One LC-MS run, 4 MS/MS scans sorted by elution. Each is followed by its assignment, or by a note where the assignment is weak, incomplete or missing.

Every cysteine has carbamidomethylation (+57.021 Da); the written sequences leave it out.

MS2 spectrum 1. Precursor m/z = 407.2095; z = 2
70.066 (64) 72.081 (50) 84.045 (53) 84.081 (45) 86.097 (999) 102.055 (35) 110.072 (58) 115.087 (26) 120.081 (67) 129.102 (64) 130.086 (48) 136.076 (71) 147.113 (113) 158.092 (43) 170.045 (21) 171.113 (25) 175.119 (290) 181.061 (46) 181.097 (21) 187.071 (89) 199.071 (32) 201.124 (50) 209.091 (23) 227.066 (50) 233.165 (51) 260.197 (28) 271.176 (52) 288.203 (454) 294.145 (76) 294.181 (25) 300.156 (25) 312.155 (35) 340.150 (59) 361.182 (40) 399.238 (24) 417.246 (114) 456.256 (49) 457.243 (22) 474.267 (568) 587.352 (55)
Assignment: (-17.03)-QDIGEIR (probable)
Modified residues: cyclisation to pyroglutamate on the N-terminus; Backbone bonds with an ion: 5 of 6; Organism: Homo sapiens
Peaks accounted for:
| m/z | ion |
|---|---|
| 175.119 | y1+ |
| 288.203 | y2+ |
| 417.246 | y3+ |
| 474.267 | y4+ |
| 587.352 | y5+ |
| 294.181 | y5++ |
| 227.066 | b2+ |
| 340.150 | b3+ |
| 158.092 | y1-NH3+ |
| 271.176 | y2-NH3+ |
| 399.238 | y3-H2O+ |
| 456.256 | y4-H2O+ |
| 457.243 | y4-NH3+ |
| 84.045 | a1+ |
| 199.071 | a2+ |
| 312.155 | a3+ |
| 171.113 | int(IG) |
| 187.071 | int(GE) |
| 300.156 | int(IGE) |
| 86.097 | immonium L/I |
| 102.055 | immonium E |

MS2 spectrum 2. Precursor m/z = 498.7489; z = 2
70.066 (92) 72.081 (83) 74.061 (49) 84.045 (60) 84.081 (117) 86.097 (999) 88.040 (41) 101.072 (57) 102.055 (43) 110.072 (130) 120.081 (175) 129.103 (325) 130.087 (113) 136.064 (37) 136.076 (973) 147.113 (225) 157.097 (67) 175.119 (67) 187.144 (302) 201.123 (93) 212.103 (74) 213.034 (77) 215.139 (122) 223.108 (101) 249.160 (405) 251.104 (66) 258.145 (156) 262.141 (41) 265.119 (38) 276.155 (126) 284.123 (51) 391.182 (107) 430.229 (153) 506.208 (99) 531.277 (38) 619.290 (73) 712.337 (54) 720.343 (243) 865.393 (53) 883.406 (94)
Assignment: IYTLDDEK (confident)
Modified residues: none; Backbone bonds with an ion: 7 of 7; Organism: Caenorhabditis elegans
Peaks accounted for:
| m/z | ion |
|---|---|
| 147.113 | y1+ |
| 276.155 | y2+ |
| 391.182 | y3+ |
| 506.208 | y4+ |
| 619.290 | y5+ |
| 720.343 | y6+ |
| 883.406 | y7+ |
| 129.103 | y1-H2O+ |
| 130.087 | y1-NH3+ |
| 258.145 | y2-H2O+ |
| 865.393 | y7-H2O+ |
| 249.160 | a2+ |
| 187.144 | int(TL-CO) |
| 215.139 | int(TL) |
| 265.119 | int(YT) |
| 74.061 | immonium T |
| 84.045 | immonium E-H2O |
| 84.081 | immonium K-NH3 |
| 86.097 | immonium L/I |
| 88.040 | immonium D |
| 102.055 | immonium E |
| 136.076 | immonium Y |

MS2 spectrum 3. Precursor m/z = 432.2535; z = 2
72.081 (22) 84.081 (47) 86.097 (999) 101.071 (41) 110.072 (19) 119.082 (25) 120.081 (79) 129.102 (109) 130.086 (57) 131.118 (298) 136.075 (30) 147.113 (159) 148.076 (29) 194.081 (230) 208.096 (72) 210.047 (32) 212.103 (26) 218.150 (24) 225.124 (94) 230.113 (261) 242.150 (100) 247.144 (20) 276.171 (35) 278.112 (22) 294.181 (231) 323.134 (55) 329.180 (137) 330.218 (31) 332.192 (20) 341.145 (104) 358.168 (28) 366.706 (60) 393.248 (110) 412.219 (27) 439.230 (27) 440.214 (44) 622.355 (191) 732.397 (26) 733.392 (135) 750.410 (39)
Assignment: no reliable match

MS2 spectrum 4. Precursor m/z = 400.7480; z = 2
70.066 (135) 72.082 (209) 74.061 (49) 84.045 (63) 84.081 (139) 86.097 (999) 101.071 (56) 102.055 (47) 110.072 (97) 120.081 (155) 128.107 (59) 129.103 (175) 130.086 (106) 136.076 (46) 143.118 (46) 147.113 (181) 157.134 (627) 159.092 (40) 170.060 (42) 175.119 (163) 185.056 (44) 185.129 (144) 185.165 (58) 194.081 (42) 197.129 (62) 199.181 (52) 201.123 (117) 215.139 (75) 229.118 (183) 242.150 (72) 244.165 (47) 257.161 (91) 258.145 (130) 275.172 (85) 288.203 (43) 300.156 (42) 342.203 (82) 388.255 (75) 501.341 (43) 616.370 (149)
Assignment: AIIDLQK (likely)
Peaks accounted for:
| m/z | ion |
|---|---|
| 147.113 | y1+ |
| 275.172 | y2+ |
| 388.255 | y3+ |
| 616.370 | y5+ |
| 185.129 | b2+ |
| 129.103 | y1-H2O+ |
| 130.086 | y1-NH3+ |
| 257.161 | y2-H2O+ |
| 258.145 | y2-NH3+ |
| 157.134 | a2+ |
| 201.123 | int(ID-CO) |
| 229.118 | int(ID) |
| 242.150 | int(LQ) |
| 342.203 | int(IID) |
| 84.045 | immonium Q-NH3 |
| 84.081 | immonium K-NH3 |
| 86.097 | immonium L/I |
| 101.071 | immonium Q |

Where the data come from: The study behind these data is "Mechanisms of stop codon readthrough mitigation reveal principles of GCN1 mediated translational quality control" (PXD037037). Organisms in this study: Caenorhabditis elegans and Homo sapiens. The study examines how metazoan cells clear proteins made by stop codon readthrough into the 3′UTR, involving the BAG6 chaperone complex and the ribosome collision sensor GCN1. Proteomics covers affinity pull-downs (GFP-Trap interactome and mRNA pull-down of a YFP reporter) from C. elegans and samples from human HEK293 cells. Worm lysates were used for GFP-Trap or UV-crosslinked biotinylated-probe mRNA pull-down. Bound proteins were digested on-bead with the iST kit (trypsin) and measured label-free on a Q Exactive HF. Enzyme: trypsin. The mass spectrometer used was Q Exactive HF, with HCD as the fragmentation method.